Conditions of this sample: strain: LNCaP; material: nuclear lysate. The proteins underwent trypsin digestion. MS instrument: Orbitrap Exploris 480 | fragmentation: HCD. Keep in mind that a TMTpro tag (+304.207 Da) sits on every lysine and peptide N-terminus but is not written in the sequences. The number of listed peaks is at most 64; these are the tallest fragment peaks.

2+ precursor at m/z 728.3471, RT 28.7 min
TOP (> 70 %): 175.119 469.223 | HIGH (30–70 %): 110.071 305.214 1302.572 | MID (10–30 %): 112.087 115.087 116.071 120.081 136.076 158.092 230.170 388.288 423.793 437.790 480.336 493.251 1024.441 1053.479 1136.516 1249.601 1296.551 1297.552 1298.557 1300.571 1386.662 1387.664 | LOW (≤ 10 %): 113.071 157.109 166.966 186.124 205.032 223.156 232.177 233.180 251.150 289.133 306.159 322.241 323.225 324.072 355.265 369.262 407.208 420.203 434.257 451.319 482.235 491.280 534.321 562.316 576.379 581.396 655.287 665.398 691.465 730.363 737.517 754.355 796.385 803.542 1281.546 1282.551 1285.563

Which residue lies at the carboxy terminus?
It is arginine (R).

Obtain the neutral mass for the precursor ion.
1454.680 Da, calculated as (m/z − 1.00728) × 2.

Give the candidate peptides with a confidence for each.
EGALCEENMR 0.99

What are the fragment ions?
175.119: y1 +R
306.159: y2 +M
420.203: y3 +N
434.257: b1 +E
491.280: b2 +G
562.316: b3 +A
157.109: y1-H2O
158.092: y1-NH3
289.133: y2-NH3
534.321: a3
112.087: Imm-R-NH3
305.214: tag ion

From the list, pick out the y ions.
y1, y2 and y3.

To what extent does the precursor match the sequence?
The mass error is -1.5 ppm, as the calculated m/z is 728.3482.